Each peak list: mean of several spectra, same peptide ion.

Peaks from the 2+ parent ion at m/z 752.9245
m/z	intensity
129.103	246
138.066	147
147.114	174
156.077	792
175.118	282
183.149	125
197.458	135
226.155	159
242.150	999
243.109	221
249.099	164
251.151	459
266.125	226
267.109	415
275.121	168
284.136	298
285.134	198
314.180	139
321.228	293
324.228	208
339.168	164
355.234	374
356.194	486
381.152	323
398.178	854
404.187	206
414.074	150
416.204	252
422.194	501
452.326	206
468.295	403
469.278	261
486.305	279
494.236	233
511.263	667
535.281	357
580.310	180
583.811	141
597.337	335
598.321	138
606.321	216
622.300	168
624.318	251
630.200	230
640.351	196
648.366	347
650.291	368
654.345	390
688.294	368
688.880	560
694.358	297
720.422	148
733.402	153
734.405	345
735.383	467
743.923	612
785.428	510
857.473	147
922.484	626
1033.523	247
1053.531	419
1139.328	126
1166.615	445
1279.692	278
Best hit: KPLLMHHITATSR
Posterior probability: 99%
Elemental formula: C66H113N21O17S
Protein match: Aldehyde reductase Ahr (ahr, P27250)
Protein positions: 159-171
Taxon: Escherichia coli
Residues whose order the peaks leave open: T9-S12
Assigned peaks: y8 = 922.484; parent-H2O++ = 743.923; y12++ = 688.880; y7 = 785.428; y10 = 1166.615; y9 = 1053.531; y5 = 535.281; y6 = 648.366; b3-H2O = 321.228; y1 = 175.118; y11 = 1279.692; internal PLL = 324.228; b4 = 452.326; y11++ = 640.351; b2 = 226.155; b6 = 720.422; b7 = 857.473; y10++ = 583.811

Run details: The sample comes from Escherichia coli. Fragmented using HCD.